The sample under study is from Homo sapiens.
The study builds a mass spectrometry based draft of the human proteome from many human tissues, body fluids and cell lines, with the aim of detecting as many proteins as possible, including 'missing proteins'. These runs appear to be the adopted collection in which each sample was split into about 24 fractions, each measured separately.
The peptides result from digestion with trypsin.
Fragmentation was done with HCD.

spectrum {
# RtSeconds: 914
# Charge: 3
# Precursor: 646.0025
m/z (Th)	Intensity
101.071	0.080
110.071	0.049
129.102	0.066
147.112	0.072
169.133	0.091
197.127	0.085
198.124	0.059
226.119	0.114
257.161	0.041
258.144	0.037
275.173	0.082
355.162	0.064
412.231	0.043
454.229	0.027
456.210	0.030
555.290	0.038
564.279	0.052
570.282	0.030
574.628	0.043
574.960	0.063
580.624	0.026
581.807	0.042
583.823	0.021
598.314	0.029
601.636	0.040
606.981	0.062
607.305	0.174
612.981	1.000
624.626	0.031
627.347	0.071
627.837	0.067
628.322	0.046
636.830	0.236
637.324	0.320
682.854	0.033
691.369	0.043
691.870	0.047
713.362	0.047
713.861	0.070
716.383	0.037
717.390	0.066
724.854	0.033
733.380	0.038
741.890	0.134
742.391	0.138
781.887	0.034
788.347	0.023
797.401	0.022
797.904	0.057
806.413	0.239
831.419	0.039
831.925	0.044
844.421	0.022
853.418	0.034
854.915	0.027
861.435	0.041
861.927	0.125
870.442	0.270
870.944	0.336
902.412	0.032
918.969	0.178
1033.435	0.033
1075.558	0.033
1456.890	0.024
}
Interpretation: VPQETQSGGGSRLQVHQK, probability 99%
Modified residues: none; Elemental formula: C80H134N28O28; Precursor mass error: -3.4 ppm; Matched intensity: 67%; Bonds covered: 11 of 17; Source protein: Latent-transforming growth factor beta-binding protein 1 (LTBP1, Q14766); Position in protein: 143-160; Taxon: Homo sapiens; Measured neutral mass: 1934.986 Da; Order taken from the database: G8-Q14
Fragment assignments: 612.981 [y17³⁺], 870.944 [y16²⁺+i], 870.442 [y16²⁺], 806.413 [y15²⁺], 918.969 [y17²⁺], 742.391 [y14²⁺+i], 741.890 [y14²⁺], 861.927 [y16-NH3²⁺], 169.133 [a2], 197.127 [b2], 275.173 [y2], 101.071 [imm(Q)], 147.112 [y1], 627.347 [y12²⁺], 713.861 [b14²⁺+i], 129.102 [y1-H2O], 355.162 [int(PQE)], 797.904 [y15-NH3²⁺], 110.071 [imm(H)], 691.870 [y13²⁺+i], 713.362 [b14²⁺], 831.925 [b16²⁺+i], 412.231 [y3], 691.369 [y13²⁺], 257.161 [y2-H2O], 861.435 [y16-H2O²⁺], 831.419 [b16²⁺], 733.380 [y14-NH3²⁺], 258.144 [y2-NH3], 682.854 [y13-NH3²⁺], 456.210 [int(PQET)], 454.229 [b4], 797.401 [y15-H2O²⁺], 583.823 [y11²⁺]